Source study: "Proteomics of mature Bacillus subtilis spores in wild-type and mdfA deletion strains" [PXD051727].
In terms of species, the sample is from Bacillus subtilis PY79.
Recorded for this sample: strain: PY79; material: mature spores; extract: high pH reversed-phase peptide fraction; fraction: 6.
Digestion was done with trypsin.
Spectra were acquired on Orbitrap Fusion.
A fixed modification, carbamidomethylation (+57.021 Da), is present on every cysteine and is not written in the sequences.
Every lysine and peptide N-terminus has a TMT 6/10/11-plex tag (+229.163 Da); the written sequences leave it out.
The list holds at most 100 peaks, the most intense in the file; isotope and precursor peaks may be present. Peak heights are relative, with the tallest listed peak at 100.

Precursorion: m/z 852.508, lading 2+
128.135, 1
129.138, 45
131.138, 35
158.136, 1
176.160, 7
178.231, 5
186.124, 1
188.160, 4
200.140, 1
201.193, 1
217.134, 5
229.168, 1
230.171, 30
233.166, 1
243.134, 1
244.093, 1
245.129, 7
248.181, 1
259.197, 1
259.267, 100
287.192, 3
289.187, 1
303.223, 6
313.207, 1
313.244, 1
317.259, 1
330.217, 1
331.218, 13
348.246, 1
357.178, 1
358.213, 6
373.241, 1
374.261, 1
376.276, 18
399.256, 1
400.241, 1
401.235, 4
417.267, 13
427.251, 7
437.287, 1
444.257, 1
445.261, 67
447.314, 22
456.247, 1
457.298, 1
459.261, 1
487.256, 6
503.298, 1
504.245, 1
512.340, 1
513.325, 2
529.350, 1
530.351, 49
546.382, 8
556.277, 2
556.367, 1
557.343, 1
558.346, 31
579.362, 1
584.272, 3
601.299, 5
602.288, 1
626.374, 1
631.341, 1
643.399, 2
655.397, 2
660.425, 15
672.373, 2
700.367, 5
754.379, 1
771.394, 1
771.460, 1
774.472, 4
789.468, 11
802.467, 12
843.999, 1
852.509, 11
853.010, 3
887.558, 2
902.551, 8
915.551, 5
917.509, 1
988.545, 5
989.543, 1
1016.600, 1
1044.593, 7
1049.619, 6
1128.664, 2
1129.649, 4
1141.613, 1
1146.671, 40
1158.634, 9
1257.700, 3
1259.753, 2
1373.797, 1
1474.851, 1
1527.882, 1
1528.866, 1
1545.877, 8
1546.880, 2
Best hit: TNIPFLENVAK
Match probability: 99%
PTMs: only the fixed ones; Calculated monoisotopic mass: 1703.0024 Da; Explained intensity: 75%; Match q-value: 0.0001; Protein: Pyruvate carboxylase (pyc, Q9KWU4); Residues: 428-438; Protein's organism: Bacillus subtilis; Observed mass: 1703.001 Da; Stretches of unproven order: none
Peak identities:
- b2, 445.261
- a3, 530.351
- tag reporter, 129.138
- y8, 1146.671
- tag reporter, 131.138
- b3, 558.346
- whole tag, 230.171
- y2, 447.314
- y1, 376.276
- y4, 660.425
- b1, 331.218
- a2, 417.267
- b5, 802.467
- y5, 789.468
- prec 2+, 852.509
- b8, 1158.634
- y6, 902.551
- y3, 546.382
- b7, 1044.593
- int(PF), 245.129
- b2-H2O, 427.251
- y7, 1049.619
- a1, 303.223
- int(PFLE), 487.256
- int(IPF), 358.213
- int(PF-CO), 217.134
- b6, 915.551
- int(PFLENV), 700.367
- int(PFLEN), 601.299
- a5, 774.472
- y8-NH3, 1129.649
- b9, 1257.700
- prec 2+ 13C, 853.010
- y9, 1259.753
- b4, 655.397
- a6, 887.558
- y8-H2O, 1128.664
- y4-NH3, 643.399
- y10, 1373.797
- prec-NH3 2+, 843.999
- y5-H2O, 771.460
- int(LE), 243.134
- int(LEN), 357.178
- y3-NH3, 529.350
- a7, 1016.600
- tag reporter, 128.135
- b8-NH3, 1141.613
- int(EN), 244.093
- int(FLEN), 504.245
- int(LENV), 456.247